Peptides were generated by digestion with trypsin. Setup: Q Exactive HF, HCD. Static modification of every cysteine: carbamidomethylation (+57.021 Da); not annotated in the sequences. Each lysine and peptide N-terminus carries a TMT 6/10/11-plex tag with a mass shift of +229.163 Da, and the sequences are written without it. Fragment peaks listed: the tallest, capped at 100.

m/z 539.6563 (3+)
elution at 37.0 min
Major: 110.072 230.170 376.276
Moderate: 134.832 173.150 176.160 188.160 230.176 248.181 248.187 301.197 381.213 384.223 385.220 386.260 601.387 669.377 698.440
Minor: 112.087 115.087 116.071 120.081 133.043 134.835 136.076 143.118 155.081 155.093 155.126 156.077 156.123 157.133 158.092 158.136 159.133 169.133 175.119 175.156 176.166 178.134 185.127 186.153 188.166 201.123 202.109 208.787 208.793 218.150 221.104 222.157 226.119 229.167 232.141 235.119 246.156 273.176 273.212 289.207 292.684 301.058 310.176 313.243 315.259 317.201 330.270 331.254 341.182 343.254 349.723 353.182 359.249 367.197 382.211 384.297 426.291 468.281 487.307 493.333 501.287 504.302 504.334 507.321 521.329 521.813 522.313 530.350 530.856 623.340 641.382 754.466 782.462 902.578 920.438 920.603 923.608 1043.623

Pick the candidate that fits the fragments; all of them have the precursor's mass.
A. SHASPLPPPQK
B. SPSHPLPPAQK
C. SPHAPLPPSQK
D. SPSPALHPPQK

Pick D, SPSPALHPPQK. b and y ions matched to peaks: 7 for A, 4 for B, 3 for C and 10 for D.

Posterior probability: 99%
Interpreted peaks:
  230.170 whole tag
  376.276 y1
  110.072 imm. H
  669.377 b5
  601.387 y3
  698.440 y4
  386.260 a2
  301.197 y3 2+
  782.462 b6
  641.382 a5
  504.334 y2
  349.723 y4 2+
  754.466 a6
  501.287 b3
  317.201 b1
  359.249 y1-NH3
  353.182 int. PSPA
  487.307 y2-NH3
  289.207 a1
  292.684 y3-NH3 2+